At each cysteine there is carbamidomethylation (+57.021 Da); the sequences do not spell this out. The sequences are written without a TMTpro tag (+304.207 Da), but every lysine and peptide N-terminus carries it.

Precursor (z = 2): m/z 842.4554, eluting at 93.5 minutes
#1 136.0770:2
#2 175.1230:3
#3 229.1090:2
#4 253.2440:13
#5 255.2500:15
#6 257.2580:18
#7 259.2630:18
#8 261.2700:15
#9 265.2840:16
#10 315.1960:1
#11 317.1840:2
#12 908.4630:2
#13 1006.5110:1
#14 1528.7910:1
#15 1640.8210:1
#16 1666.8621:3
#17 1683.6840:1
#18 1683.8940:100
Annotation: [(136.0770, "immonium Y"), (908.4630, "y7"), (1683.8940, "p")]
Candidates, best first:
1. AALTDNLNQYTR (tentative)
Neutral mass: 1682.896 Da

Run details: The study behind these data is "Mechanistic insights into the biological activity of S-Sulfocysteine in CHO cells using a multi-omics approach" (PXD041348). organism=Cricetulus griseus. Sample details: run type: fraction series; strain: CHO-K1 GS; material: cells; extract: tryptic peptides, high pH reversed-phase fraction; fraction: fraction 2. Protease used: trypsin. Acquired on timsTOF Pro.